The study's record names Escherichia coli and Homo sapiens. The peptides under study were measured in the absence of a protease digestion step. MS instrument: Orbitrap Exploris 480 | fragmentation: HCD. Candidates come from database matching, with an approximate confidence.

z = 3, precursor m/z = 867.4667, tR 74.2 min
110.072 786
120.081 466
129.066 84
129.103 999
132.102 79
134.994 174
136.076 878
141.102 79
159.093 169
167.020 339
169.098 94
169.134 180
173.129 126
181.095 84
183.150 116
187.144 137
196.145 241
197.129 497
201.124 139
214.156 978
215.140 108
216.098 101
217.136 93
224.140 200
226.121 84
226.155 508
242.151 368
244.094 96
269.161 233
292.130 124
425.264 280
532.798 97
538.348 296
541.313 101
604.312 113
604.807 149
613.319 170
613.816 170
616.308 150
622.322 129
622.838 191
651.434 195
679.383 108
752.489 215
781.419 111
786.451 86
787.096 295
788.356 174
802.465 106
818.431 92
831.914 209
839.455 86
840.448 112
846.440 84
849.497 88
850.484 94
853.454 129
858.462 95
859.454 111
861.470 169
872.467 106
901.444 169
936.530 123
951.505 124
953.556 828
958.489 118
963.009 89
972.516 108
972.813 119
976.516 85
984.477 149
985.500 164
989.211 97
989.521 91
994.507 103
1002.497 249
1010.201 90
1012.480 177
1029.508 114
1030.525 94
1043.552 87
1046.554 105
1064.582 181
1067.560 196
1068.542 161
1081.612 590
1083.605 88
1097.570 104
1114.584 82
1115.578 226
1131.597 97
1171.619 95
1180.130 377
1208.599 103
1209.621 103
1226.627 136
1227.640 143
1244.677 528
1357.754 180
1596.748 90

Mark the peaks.
132.102 is y1 +L | 269.161 is y2 +H | 425.264 is y3 +R | 538.348 is y4 +L | 651.434 is y5 +I | 752.489 is y6 +T | 953.556 is y8 +SN | 1081.612 is y9 +Q | 541.313 is y9(2+) | 1244.677 is y10 +Y | 622.838 is y10(2+) | 1357.754 is y11 +L | 679.383 is y11(2+) | 786.451 is y13(2+) +LT | 872.467 is y15(2+) +GD | 1067.560 is y18(2+) +FQD | 1131.597 is y19(2+) +K | 1180.130 is y20(2+) +P | 242.151 is b2 +QL | 1029.508 is b9 | 622.322 is b11(2+) +LT | 849.497 is y7-NH3 | 936.530 is y8-NH3 | 1064.582 is y9-NH3 | 532.798 is y9-NH3(2+) | 1227.640 is y10-NH3 | 985.500 is y17-NH3(2+) | 1171.619 is y20-NH3(2+) | 224.140 is b2-H2O | 839.455 is b7-H2O | 1012.480 is b9-NH3 | 1226.627 is b11-NH3 | 613.319 is b11-H2O(2+) | 613.816 is b11-NH3(2+) | 214.156 is a2 | 861.470 is precursor-H2O(3+) | 187.144 is internal LT-CO | 197.129 is internal LT-H2O | 215.140 is internal LT | 216.098 is internal QS | 226.155 is internal PK | 244.094 is internal QD | 292.130 is internal YQ | 616.308 is internal PKFQD | 110.072 is imm(H) | 120.081 is imm(F) | 136.076 is imm(Y)

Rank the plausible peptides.
QLPKFQDGDLTLYQSNTILRHL
Reliability: 99%

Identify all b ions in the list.
b2, b9 and b11.

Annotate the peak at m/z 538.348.
Peak m/z 538.348 -> y4: the last 4 residues (LRHL), charge 1+.